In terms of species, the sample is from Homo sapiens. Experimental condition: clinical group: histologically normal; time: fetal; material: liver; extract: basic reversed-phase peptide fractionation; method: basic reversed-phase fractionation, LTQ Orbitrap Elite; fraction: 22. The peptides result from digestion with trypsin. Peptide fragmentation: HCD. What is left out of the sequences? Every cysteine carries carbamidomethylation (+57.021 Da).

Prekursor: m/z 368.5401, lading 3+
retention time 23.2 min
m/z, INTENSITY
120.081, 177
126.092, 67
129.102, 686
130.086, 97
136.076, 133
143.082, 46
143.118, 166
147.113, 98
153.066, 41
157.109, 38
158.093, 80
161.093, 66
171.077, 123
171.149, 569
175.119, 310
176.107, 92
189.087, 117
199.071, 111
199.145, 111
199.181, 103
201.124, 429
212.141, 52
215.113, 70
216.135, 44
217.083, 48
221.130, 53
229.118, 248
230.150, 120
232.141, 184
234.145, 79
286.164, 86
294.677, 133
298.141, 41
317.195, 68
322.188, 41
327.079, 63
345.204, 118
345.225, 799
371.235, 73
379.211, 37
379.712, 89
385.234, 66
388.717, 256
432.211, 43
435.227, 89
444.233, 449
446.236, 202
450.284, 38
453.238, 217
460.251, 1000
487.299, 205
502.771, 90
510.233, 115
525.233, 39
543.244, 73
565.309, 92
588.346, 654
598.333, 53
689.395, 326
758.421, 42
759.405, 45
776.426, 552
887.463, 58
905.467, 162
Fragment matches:
- 175.119: y1 +R
- 232.141: y2 +G
- 345.225: y3 +L
- 460.251: y4 +D
- 588.346: y5 +K
- 294.677: y5 2+
- 689.395: y6 +T
- 345.204: y6 2+
- 776.426: y7 +S
- 388.717: y7 2+
- 905.467: y8 +E
- 453.238: y8 2+
- 502.771: y9 2+ +V
- 199.145: b2 +VV
- 157.109: y1-H2O
- 158.093: y1-NH3
- 215.113: y2-NH3
- 286.164: y5-NH3 2+
- 758.421: y7-H2O
- 759.405: y7-NH3
- 379.712: y7-H2O 2+
- 887.463: y8-H2O
- 444.233: y8-H2O 2+
- 171.149: a2
- 161.093: internal ST-CO
- 171.077: internal ST-H2O
- 189.087: internal ST
- 199.071: internal ES-H2O
- 201.124: internal VE-CO
- 212.141: internal TK-H2O
- 217.083: internal ES
- 229.118: internal VE
- 230.150: internal TK
- 432.211: internal STKD
Best hit: VVESTKDLGR
Match confidence: 0.99
Also possible: n/a
Modified residues: none
Formula: C46H82N14O17
Calculated monoisotopic mass: 1102.5982 Da
Precursor error: +0.2 ppm
Bonds covered: 9 of 9
Taxon: Homo sapiens
Order not shown by the fragments: none